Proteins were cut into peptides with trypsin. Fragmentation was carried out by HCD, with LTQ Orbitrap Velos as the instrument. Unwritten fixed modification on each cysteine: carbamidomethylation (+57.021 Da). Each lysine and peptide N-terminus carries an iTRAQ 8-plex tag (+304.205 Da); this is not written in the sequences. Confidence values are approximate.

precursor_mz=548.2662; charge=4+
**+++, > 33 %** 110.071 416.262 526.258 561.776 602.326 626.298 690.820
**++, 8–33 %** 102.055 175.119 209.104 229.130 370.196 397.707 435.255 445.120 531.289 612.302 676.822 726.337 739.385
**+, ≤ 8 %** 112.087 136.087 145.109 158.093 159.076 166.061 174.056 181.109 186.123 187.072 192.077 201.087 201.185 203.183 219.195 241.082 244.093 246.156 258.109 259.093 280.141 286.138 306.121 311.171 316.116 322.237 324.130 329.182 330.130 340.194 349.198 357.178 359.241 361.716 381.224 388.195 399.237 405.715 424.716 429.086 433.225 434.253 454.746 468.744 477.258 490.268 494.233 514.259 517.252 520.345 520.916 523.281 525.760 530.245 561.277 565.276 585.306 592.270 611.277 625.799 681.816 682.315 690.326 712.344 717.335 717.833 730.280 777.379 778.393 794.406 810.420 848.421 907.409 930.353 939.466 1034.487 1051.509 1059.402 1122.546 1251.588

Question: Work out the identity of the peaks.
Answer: 175.119 -> y1 | 246.156 -> y2 | 359.241 -> y3 | 416.262 -> y4 | 531.289 -> y5 | 602.326 -> y6 | 739.385 -> y7 | 370.196 -> y7 2+ | 810.420 -> y8 | 405.715 -> y8 2+ | 939.466 -> y9 | 523.281 -> b1 | 340.194 -> b2 2+ | 794.406 -> b3 | 397.707 -> b3 2+ | 433.225 -> b4 2+ | 468.744 -> b5 2+ | 1051.509 -> b6 | 526.258 -> b6 2+ | 1122.546 -> b7 | 561.776 -> b7 2+ | 1251.588 -> b8 | 626.298 -> b8 2+ | 690.820 -> b9 2+ | 726.337 -> b10 2+ | 530.245 -> b11 3+ | 592.270 -> b13 3+ | 611.277 -> b14 3+ | 158.093 -> y1-NH3 | 229.130 -> y2-NH3 | 399.237 -> y4-NH3 | 514.259 -> y5-NH3 | 585.306 -> y6-NH3 | 561.277 -> y11-H2O 2+ | 777.379 -> b3-NH3 | 848.421 -> b4-NH3 | 424.716 -> b4-NH3 2+ | 1034.487 -> b6-NH3 | 517.252 -> b6-H2O 2+ | 681.816 -> b9-H2O 2+ | 682.315 -> b9-NH3 2+ | 717.335 -> b10-H2O 2+ | 717.833 -> b10-NH3 2+ | 907.409 -> b14-H2O 2+ | 159.076 -> int DA-CO | 181.109 -> int AH-CO | 187.072 -> int DA | 201.087 -> int AE | 209.104 -> int AH | 241.082 -> int EE-H2O | 244.093 -> int ADG | 258.109 -> int DAA | 259.093 -> int EE | 280.141 -> int AHA | 286.138 -> int DGL | 316.116 -> int DAE | 324.130 -> int HAD | 330.130 -> int AEE | 357.178 -> int ADGL | 102.055 -> immonium E | 110.071 -> immonium H | 112.087 -> immonium R-NH3 | 778.393 -> b3-NH3 M+1

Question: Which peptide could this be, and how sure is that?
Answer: W[Dioxidation]RDAADAEEAHADGLAR
Confidence: 90%

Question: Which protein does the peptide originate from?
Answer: RING-type E3 ubiquitin transferase (Pja1, A0A8I6AEG5, Rattus norvegicus), residues 281 to 297.

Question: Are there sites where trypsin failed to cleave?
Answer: missed=1; after R2.

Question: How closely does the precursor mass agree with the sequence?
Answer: Taking 548.2674 as the calculated m/z, the error equals -2.2 ppm.